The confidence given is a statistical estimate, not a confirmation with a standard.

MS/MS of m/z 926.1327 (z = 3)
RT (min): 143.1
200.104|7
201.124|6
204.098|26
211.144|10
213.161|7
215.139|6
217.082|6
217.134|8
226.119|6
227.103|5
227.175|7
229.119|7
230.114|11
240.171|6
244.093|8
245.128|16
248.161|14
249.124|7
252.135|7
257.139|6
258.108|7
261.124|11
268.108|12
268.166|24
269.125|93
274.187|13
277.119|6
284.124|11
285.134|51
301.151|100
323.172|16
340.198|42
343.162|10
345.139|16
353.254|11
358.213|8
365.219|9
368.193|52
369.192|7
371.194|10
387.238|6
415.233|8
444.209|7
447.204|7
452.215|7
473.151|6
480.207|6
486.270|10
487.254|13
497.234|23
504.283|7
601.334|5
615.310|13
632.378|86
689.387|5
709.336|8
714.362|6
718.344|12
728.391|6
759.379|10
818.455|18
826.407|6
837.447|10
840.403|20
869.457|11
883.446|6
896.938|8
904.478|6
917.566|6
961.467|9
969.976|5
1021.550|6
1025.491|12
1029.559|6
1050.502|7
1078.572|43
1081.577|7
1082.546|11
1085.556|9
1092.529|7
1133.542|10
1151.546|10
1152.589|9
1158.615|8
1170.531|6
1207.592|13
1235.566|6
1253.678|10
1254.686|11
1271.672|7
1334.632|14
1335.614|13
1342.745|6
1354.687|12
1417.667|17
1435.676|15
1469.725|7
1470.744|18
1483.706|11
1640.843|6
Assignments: y2 +AN = 204.098, y3 +P = 301.151, b2 +FH = 285.134, b11 = 1235.566, b12 +V = 1334.632, b13 +T = 1435.676, b13 2+ = 718.344, b15 2+ +PF = 840.403, b16 2+ +I = 896.938, b17 2+ +E = 961.467, b18 2+ +Q = 1025.491, y3-NH3 = 284.124, y8-H2O = 837.447, b13-H2O = 1417.667, b13-H2O 2+ = 709.336, a2 = 257.139, PFI internal = 358.213, IEQ internal = 371.194, PFIE internal = 487.254, PFIEQ internal = 615.310
Rank 1: FHPTAWSHGDVVTPFIEQLLAEPAN (prob. 90%)
Elemental formula: C129H186N32O37 | Mass error: +3.8 ppm | Explained intensity: 27% | Cleavages seen: 10 of 24 | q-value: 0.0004 | Neutral mass: 2775.376 Da | Residues whose order the peaks leave open: F1-H2, P3-V11, P14-F15, L19-E22, A24-N25

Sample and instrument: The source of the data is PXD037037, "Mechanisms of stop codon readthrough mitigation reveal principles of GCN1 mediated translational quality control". Species in the dataset: Caenorhabditis elegans and Homo sapiens. The protease used was trypsin. Recorded with HCD fragmentation (instrument: Q Exactive HF).